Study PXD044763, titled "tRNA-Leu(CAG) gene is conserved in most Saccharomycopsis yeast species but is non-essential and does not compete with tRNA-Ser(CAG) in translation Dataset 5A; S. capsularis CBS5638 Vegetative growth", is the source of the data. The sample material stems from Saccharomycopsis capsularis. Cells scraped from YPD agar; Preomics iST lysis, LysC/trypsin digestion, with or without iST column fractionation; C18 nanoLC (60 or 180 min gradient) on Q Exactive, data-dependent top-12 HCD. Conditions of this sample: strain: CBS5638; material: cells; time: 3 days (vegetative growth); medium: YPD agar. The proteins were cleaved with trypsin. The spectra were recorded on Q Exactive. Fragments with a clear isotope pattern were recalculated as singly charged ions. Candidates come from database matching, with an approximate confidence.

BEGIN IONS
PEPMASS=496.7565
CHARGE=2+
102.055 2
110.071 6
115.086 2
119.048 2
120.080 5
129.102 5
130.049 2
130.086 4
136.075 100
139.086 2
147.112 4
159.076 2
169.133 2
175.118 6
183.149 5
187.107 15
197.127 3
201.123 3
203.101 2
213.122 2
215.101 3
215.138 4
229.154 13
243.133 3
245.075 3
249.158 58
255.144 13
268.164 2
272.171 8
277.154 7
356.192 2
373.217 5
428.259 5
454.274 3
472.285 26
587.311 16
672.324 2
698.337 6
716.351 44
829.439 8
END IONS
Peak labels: 175.118: y(1) +R; 272.171: y(2) +P; 373.217: y(3) +T; 472.285: y(4) +V; 587.311: y(5) +D; 716.351: y(6) +E; 829.439: y(7) +L; 277.154: b(2) +YL; 255.144: y(2)-NH3; 356.192: y(3)-NH3; 454.274: y(4)-H2O; 698.337: y(6)-H2O; 249.158: a(2); 187.107: DV-CO internal; 201.123: VT internal; 215.101: DV internal; 215.138: LE-CO internal; 243.133: LE internal; 245.075: ED internal; 102.055: Imm-E; 136.075: Imm-Y
Proposed peptide: YLEDVTPR - 99%
Modifications: none
Molecular formula: C44H69N11O15
Calculated mass: 991.4975 Da
Precursor error: +1.0 ppm
Cleavages seen: 7 of 7
Protein match: glutamine--tRNA ligase (DASC09_044010, A0AAV5QQR1)
Position in protein: 562-569
Measured neutral mass: 991.498 Da
Order not fixed by the main ion series: none